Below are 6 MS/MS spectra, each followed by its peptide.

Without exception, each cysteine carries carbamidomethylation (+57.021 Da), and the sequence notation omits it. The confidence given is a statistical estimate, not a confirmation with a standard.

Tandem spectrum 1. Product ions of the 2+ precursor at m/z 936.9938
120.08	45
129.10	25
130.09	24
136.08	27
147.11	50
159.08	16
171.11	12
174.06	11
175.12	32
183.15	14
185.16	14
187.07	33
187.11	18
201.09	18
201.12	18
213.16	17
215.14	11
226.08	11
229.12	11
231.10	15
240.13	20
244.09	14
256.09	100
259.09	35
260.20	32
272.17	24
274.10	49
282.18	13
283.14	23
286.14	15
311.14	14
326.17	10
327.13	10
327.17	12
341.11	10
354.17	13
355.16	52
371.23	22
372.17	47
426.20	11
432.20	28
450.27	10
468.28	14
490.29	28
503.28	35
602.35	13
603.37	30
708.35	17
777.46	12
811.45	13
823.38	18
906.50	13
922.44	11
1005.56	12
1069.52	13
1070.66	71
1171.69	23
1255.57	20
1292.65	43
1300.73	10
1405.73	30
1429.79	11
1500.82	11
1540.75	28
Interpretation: DASVAEETPLASVITEIK, 99%
Calculated monoisotopic mass: 1871.9728 Da | Precursor error: +0.1 ppm | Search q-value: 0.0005 | Order not shown by the fragments: D1-A2, T8-V13, T15-E16
What each peak is:
| m/z | ion |
|---|---|
| 256.09 | b3-H2O |
| 355.16 | b4-H2O |
| 147.11 | y1 |
| 274.10 | b3 |
| 187.07 | b2 |
| 260.20 | y2 |
| 603.37 | y5 |
| 490.29 | y4 |
| 129.10 | y1-H2O |
| 130.09 | y1-NH3 |
| 1171.69 | y11 |
| 371.23 | y3-H2O |
| 159.08 | a2 |
| 468.28 | int(PLASV) |
| 282.18 | int(PLA) |
| 1429.79 | y13 |
| 426.20 | b5-H2O |
| 1500.82 | y14 |
| 1300.73 | y12 |

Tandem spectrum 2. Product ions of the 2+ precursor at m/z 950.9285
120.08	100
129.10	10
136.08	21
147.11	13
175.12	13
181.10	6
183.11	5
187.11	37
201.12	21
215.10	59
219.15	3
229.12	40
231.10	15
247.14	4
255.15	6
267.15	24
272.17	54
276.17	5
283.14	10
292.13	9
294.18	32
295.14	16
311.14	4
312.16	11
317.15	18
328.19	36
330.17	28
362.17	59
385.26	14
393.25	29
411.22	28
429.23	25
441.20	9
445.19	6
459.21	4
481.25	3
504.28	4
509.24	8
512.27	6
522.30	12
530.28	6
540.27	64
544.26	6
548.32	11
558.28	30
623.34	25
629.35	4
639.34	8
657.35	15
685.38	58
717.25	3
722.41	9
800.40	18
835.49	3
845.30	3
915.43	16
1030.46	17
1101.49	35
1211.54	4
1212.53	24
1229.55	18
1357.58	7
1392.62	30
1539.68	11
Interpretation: DVFFYQADDDHYIPR, 99%
Calculated monoisotopic mass: 1899.8428 Da | Precursor error: -0.2 ppm | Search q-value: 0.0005 | Order not shown by the fragments: D1-V2
What each peak is:
| m/z | ion |
|---|---|
| 120.08 | imm(F) |
| 215.10 | b2 |
| 362.17 | b3 |
| 685.38 | y5 |
| 272.17 | y2 |
| 187.11 | a2 |
| 1101.49 | y9 |
| 1392.62 | y11 |
| 267.15 | int(FF-CO) |
| 1212.53 | y10-NH3 |
| 136.08 | imm(Y) |
| 800.40 | y6 |
| 1229.55 | y10 |
| 1030.46 | y8 |
| 295.14 | int(FF) |
| 915.43 | y7 |
| 385.26 | y3 |
| 175.12 | y1 |
| 548.32 | y4 |
| 1539.68 | y12 |
| 283.14 | int(FY-CO) |
| 292.13 | int(YQ) |
| 509.24 | b4 |
| 255.15 | y2-NH3 |
| 1211.54 | y10-H2O |
| 247.14 | int(VF) |
| 311.14 | int(FY) |
| 219.15 | int(VF-CO) |
| 481.25 | a4 |

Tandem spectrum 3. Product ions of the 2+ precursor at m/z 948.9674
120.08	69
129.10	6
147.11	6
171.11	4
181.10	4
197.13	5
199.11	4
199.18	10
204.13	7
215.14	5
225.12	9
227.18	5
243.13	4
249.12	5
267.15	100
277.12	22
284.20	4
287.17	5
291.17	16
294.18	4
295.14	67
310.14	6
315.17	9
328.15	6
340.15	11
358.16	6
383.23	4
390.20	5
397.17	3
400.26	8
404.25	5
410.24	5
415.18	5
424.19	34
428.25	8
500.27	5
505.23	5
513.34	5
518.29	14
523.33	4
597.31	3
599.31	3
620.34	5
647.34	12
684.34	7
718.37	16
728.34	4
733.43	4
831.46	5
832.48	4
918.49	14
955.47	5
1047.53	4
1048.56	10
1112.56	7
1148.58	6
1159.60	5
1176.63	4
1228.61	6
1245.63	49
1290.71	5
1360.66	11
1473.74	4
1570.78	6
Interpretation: FFELDPTESLAENLSGK, 99%
Calculated monoisotopic mass: 1895.9153 Da | Precursor error: +2.6 ppm | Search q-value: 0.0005 | Order not shown by the fragments: none
What each peak is:
| m/z | ion |
|---|---|
| 267.15 | a2 |
| 120.08 | imm(F) |
| 295.14 | b2 |
| 1245.63 | y12 |
| 424.19 | b3 |
| 277.12 | int(FE) |
| 291.17 | y3 |
| 718.37 | y7 |
| 518.29 | y5 |
| 918.49 | y9 |
| 647.34 | y6 |
| 340.15 | int(ELD-H2O) |
| 1360.66 | y13 |
| 225.12 | int(EL-H2O) |
| 315.17 | int(NLS) |
| 204.13 | y2 |
| 310.14 | int(PTE-H2O) |
| 358.16 | int(ELD) |
| 147.11 | y1 |
| 129.10 | y1-H2O |
| 1148.58 | y11 |
| 328.15 | int(PTE) |
| 1228.61 | y12-NH3 |
| 215.14 | int(EL-CO) |
| 390.20 | int(FEL) |
| 505.23 | int(FELD) |
| 404.25 | y4 |
| 249.12 | int(FE-CO) |
| 415.18 | int(PTES) |
| 831.46 | y8 |
| 1047.53 | y10 |
| 199.11 | int(PT) |
| 243.13 | int(EL) |
| 171.11 | int(PT-CO) |
| 181.10 | int(PT-H2O) |
| 1473.74 | y14 |
| 599.31 | int(PTESLA) |

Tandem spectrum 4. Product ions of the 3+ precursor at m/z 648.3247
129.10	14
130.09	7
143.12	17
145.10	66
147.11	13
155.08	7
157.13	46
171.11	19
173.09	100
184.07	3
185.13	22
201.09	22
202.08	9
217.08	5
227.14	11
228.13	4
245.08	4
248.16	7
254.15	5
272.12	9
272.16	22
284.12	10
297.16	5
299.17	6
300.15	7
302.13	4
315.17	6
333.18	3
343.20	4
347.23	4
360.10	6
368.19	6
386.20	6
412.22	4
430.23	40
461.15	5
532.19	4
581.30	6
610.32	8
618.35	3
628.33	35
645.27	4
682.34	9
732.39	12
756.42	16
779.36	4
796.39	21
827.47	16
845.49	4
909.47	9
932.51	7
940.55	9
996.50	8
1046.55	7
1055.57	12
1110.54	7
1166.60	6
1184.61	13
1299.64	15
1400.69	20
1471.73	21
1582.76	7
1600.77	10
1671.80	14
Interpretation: TAVAEATDEDLAKPTPGEK, 99%
Calculated monoisotopic mass: 1941.9531 Da | Precursor error: -0.4 ppm | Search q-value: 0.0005 | Order not shown by the fragments: T1-A2, P14-T15, G17-E18
What each peak is:
| m/z | ion |
|---|---|
| 173.09 | b2 |
| 145.10 | a2 |
| 157.13 | int(LA-CO) |
| 430.23 | y4 |
| 628.33 | y6 |
| 185.13 | int(LA) |
| 272.16 | b3 |
| 201.09 | int(AE) |
| 1471.73 | y14 |
| 1400.69 | y13 |
| 171.11 | int(AV) |
| 143.12 | int(AV-CO) |
| 756.42 | y7 |
| 827.47 | y8 |
| 1299.64 | y12 |
| 129.10 | y1-H2O |
| 1671.80 | y16 |
| 147.11 | y1 |
| 1184.61 | y11 |
| 1055.57 | y10 |
| 1600.77 | y15 |
| 284.12 | int(PGE) |
| 940.55 | y9 |
| 272.12 | int(AEA) |
| 610.32 | y6-H2O |
| 130.09 | y1-NH3 |
| 1582.76 | y15-H2O |
| 300.15 | int(VAE) |
| 155.08 | b2-H2O |
| 1166.60 | y11-H2O |
| 315.17 | y3-H2O |
| 360.10 | int(DED) |
| 254.15 | b3-H2O |
| 217.08 | int(TD) |
| 461.15 | int(TDED) |
| 245.08 | int(DE) |
| 302.13 | int(EAT) |
| 343.20 | b4 |
| 412.22 | y4-H2O |
| 333.18 | y3 |

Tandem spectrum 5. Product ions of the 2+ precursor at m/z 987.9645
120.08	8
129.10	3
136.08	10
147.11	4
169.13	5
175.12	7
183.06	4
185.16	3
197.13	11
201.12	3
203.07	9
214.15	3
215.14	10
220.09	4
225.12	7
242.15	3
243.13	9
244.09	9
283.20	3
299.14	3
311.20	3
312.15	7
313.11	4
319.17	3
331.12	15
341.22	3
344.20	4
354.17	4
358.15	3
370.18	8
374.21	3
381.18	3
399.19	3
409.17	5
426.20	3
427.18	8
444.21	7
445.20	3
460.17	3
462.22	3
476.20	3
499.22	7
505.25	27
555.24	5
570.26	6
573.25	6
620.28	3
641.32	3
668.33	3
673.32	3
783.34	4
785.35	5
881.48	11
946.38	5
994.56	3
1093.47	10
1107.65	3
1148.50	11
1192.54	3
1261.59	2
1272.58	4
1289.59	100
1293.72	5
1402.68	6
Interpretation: ELSDQIPVFYYDWSGR, 99%
Calculated monoisotopic mass: 1973.9159 Da | Precursor error: -0.8 ppm | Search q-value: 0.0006 | Order not shown by the fragments: E1-L2, S3-D4, F9-Y10, S14-G15
What each peak is:
| m/z | ion |
|---|---|
| 1289.59 | y10 |
| 505.25 | y4 |
| 331.12 | int(SDQ) |
| 197.13 | int(PV) |
| 215.14 | a2 |
| 136.08 | imm(Y) |
| 1093.47 | y8 |
| 243.13 | b2 |
| 244.09 | int(DQ) |
| 203.07 | int(SD) |
| 427.18 | b4-H2O |
| 120.08 | imm(F) |
| 175.12 | y1 |
| 444.21 | int(LSDQ) |
| 312.15 | b3-H2O |
| 225.12 | b2-H2O |
| 573.25 | b5 |
| 1402.68 | y11 |
| 555.24 | b5-H2O |
| 169.13 | int(PV-CO) |
| 785.35 | int(PVFYYD) |
| 344.20 | int(PVF) |
| 313.11 | int(SDQ-H2O) |
| 1272.58 | y10-NH3 |
| 783.34 | y6 |
| 620.28 | y5 |
| 201.12 | int(LS) |
| 319.17 | y3 |
| 242.15 | int(QI) |
| 1192.54 | y9 |
| 668.33 | b6-H2O |
| 214.15 | int(QI-CO) |
| 445.20 | b4 |

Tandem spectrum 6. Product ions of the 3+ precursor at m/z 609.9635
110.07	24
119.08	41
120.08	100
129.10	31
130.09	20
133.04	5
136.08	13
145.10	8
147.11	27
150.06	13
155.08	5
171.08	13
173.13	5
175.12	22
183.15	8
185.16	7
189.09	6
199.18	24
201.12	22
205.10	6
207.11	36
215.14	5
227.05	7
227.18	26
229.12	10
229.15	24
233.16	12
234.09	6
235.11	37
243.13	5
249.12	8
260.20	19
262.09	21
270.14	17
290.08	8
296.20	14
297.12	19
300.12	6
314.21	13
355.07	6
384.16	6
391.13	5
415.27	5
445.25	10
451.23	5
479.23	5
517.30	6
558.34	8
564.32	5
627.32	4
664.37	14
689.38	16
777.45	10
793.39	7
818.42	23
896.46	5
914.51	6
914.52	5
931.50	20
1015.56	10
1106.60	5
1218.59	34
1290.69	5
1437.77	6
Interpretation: TCEFGFATHLFGAELK, 99%
Calculated monoisotopic mass: 1826.8662 Da | Precursor error: +1.4 ppm | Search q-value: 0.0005 | Order not shown by the fragments: T1-C2, G5-A7, G12-E14
What each peak is:
| m/z | ion |
|---|---|
| 120.08 | imm(F) |
| 129.10 | y1-H2O |
| 147.11 | y1 |
| 110.07 | imm(H) |
| 262.09 | b2 |
| 130.09 | y1-NH3 |
| 260.20 | y2 |
| 664.37 | y6 |
| 777.45 | y7 |
| 1015.56 | y9 |
| 914.51 | y8 |
| 1437.77 | y13 |
| 517.30 | y5 |
| 234.09 | a2 |
| 133.04 | imm(C(cam)) |
| 1290.69 | y12 |
| 391.13 | b3 |

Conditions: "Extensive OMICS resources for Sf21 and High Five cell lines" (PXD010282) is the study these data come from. Species in the dataset: Spodoptera frugiperda and Trichoplusia ni. Enzymatic digestion was performed using trypsin. The peak lists were processed by MaxQuant, which moves fragments of known charge to their 1+ m/z.